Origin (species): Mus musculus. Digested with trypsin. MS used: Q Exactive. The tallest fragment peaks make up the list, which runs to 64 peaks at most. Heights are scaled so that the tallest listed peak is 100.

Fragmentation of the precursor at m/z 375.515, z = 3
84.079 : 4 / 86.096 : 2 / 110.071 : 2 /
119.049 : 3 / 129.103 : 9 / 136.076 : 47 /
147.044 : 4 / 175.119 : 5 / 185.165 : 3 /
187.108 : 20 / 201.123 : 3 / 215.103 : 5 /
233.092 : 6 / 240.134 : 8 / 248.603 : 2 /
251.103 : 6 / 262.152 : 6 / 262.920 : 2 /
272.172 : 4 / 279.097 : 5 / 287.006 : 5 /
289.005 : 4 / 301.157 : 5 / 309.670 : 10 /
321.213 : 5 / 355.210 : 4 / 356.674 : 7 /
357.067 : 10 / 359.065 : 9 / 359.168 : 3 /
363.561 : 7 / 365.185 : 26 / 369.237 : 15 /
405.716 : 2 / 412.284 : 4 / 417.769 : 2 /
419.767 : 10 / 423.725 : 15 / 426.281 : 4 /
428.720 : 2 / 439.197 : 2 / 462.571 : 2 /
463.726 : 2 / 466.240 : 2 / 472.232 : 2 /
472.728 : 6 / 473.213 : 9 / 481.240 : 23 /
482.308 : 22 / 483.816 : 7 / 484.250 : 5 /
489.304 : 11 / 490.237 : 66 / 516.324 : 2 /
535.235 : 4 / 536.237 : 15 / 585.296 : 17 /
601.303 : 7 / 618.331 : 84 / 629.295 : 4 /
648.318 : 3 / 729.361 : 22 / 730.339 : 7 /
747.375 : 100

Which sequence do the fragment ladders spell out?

The precursor appears at m/z 375.515 with charge 3+; its neutral mass is 1123.523 Da.

Reading from the C-terminal end, the y series starts at water plus a proton (19.018):
y1 175.119: +156.101 = R
y2 262.152: +87.033 = S
y4 490.237: +228.085 = possibly M + P, or N + N (order not shown)
y5 618.331: +128.094 = K
y6 747.375: +129.044 = E
MH+ - last y ion: 377.16 = a stretch that the mass alone does not identify

What the steps support is <377.16>EK<228.085>SR; they leave the rest open.

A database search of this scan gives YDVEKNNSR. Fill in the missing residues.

YDV weighs 377.159, for the gap of 377.16.
NN weighs 228.086, for the gap of 228.085.
Total: 1123.526 Da calculated, 1123.523 Da from the precursor.

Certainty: 99%
Ion assignments: 136.076 (immonium Y), 175.119 (y(1)), 187.108 (internal DV-CO), 215.103 (internal DV), 251.103 (a(2)), 262.152 (y(2)), 279.097 (b(2)), 301.157 (y(5)-NH3²⁺), 309.670 (y(5)²⁺), 359.168 (y(3)-NH3), 365.185 (y(6)-H2O²⁺), 423.725 (y(7)²⁺), 472.728 (y(8)-NH3²⁺), 473.213 (y(4)-NH3), 481.240 (y(8)²⁺), 490.237 (y(4)), 601.303 (y(5)-NH3), 618.331 (y(5)), 729.361 (y(6)-H2O), 747.375 (y(6))